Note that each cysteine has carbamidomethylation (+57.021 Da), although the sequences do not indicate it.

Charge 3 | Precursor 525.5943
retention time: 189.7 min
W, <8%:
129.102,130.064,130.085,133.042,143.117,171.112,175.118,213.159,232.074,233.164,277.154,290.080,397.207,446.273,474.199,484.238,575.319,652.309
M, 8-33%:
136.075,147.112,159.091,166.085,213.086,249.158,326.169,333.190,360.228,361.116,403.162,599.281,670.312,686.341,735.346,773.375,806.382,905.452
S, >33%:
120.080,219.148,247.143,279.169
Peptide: WSPDLAVACELWK
How sure: high
Mods: only the fixed ones; Calculated monoisotopic mass: 1573.7599 Da; Mass error: +0.7 ppm; Intensity explained: 29%; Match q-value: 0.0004; Observed mass: 1573.761 Da; Residues whose order the peaks leave open: W1-L5
Fragment ions:
| m/z | ion |
|---|---|
| 129.102 | y1-H2O |
| 130.085 | y1-NH3 |
| 133.042 | imm. C(cam) |
| 147.112 | y1 |
| 159.091 | imm. W |
| 326.169 | int PDL |
| 333.190 | y2 |
| 361.116 | int ACE |
| 397.207 | int PDLA |
| 403.162 | int CEL |
| 446.273 | y3 |
| 474.199 | int ACEL |
| 575.319 | y4 |
| 599.281 | b5 |
| 652.309 | b6-H2O |
| 670.312 | b6 |
| 735.346 | y5 |
| 806.382 | y6 |
| 905.452 | y7 |

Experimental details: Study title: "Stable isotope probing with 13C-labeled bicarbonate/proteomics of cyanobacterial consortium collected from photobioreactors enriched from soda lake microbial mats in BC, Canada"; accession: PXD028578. Species sampled: Phormidium sp. OSCR. Sample conditions: material: cell pellet; treatment: 13C-bicarbonate (2% 13C); setting: stirred photobioreactor, 16:8 h light:dark. The protein sample was treated with trypsin for digestion. The instrument was Q Exactive, and the fragmentation method was HCD.